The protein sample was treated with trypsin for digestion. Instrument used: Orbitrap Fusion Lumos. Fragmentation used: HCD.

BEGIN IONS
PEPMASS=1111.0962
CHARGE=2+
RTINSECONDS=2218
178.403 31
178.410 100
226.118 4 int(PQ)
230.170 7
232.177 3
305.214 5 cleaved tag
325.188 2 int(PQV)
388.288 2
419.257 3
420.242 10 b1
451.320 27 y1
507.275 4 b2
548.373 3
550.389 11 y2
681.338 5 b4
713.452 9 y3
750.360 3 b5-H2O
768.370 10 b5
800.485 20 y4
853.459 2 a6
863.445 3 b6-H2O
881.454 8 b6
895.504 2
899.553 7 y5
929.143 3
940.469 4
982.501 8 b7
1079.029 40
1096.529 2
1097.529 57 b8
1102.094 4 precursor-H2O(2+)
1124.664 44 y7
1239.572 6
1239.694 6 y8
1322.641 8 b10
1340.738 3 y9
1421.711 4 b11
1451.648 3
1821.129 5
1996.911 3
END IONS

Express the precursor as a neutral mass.
It comes to 2220.178 Da, via (m/z − 1.00728) × 2.

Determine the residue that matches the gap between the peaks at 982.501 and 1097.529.
That is a gap of 115.028, so it matches aspartate (D) (residue mass 115.027).

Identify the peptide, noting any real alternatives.
(tmtpro)-DSSSSLTDPQVSYVK(tmtpro) - 99%